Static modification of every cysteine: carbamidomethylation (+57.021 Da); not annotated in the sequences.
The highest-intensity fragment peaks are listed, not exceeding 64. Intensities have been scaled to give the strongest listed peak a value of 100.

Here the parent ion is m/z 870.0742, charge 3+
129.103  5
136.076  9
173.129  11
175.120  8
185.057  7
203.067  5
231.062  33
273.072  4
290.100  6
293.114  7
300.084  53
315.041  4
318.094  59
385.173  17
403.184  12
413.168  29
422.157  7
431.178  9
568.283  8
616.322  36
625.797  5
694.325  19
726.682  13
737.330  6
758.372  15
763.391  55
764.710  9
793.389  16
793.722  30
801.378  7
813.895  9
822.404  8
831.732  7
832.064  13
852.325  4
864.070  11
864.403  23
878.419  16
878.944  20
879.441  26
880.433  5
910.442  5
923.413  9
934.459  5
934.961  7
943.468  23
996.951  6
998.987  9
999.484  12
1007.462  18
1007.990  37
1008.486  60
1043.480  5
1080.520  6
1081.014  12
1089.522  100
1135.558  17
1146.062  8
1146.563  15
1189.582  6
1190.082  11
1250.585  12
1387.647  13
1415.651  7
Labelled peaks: y1 = 175.120, y5 = 616.322, y6 = 763.391, y7 = 878.419, y8 = 1007.462, y9 = 1135.558, y9^2 = 568.283, y10 = 1250.585, y10^2 = 625.797, y11 = 1387.647, y11^2 = 694.325, y12^2 = 758.372, y13^2 = 822.404, y14^2 = 878.944, y15^2 = 943.468, y16^2 = 1007.990, y17^2 = 1089.522, y18^2 = 1146.062, y19^2 = 1189.582, y19^3 = 793.389, y20^3 = 831.732, b2 = 231.062, b3 = 318.094, b4 = 431.178, b7 = 852.325, b12^2 = 737.330, b13^2 = 801.378, b15^2 = 923.413, b16^2 = 996.951, y13-NH3^2 = 813.895, y15-H2O^2 = 934.459, y15-NH3^2 = 934.961, y16-H2O^2 = 998.987, y16-NH3^2 = 999.484, y17-H2O^2 = 1080.520, y17-NH3^2 = 1081.014, b3-H2O = 300.084, b4-H2O = 413.168, a2 = 203.067, a3 = 290.100, a4 = 403.184, parent-H2O^3 = 864.070, parent-NH3^3 = 864.403, int YE = 293.114, int YEE = 422.157, immonium Y = 136.076, y19^3+i = 793.722, y20^3+i = 832.064, y14^2+i = 879.441, y16^2+i = 1008.486, y18^2+i = 1146.563, y19^2+i = 1190.082
Peptide: N[Deamidated]DSIYEELQKHDKEDFPASWR
ID confidence: firm, 99%
Alternative assignments: none in contention
Modifications: deamidation on N1
Formula: C115H166N30O40
Monoisotopic mass: 2607.1878 Da
Mass error: +5.0 ppm
Matched intensity: 91%
Backbone bonds with an ion: 17 of 20
From protein: Bis(5'-adenosyl)-triphosphatase (FHIT, P49789)
Order not fixed by the main ion series: P17-W20

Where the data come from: The sample was prepared from Homo sapiens. Digestion enzyme: trypsin. Note that fragmentation was by HCD.